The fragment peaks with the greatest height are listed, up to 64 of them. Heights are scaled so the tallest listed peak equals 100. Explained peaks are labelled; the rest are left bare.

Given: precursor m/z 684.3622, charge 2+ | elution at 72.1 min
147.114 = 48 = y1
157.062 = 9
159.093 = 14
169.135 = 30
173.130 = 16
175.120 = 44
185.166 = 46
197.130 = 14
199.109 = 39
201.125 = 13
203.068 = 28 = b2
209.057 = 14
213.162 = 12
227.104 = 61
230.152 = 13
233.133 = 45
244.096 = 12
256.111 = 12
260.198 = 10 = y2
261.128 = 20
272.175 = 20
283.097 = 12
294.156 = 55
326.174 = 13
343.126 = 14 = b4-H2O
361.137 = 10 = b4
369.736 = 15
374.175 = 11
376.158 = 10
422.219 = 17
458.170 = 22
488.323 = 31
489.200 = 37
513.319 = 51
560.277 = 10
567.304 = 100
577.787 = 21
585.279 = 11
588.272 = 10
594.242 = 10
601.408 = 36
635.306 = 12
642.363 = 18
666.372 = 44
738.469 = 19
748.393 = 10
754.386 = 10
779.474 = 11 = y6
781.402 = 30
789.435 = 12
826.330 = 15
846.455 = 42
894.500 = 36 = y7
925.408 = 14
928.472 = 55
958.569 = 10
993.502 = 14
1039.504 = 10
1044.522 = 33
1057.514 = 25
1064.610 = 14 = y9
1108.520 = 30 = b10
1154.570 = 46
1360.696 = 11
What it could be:
1. SDTGIDYDKLIK - 90%
Formula: C60H98N14O22 | Protein: Tryptophan--tRNA ligase, cytoplasmic (A0A8R1WEP8) | Measured neutral mass: 1366.710 Da | Order taken from the database: S1-D2, Y7-L10
Apparently also in the isolation window: VIPEFDVPGHTR/2 at m/z 683.86, with 175.120 (y1), 213.162 (b2), 567.304 (y5), 666.372 (y6), 781.402 (y7), 928.472 (y8), 1057.514 (y9), 1154.570 (y10)

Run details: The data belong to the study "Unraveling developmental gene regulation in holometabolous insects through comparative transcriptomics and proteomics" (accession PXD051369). Sample: Bombyx mori. The sample: material: whole animal; time: egg, freshly laid (white); stage: egg. The digesting enzyme was trypsin. Precursors were fragmented using HCD; instrument: Orbitrap Exploris 480.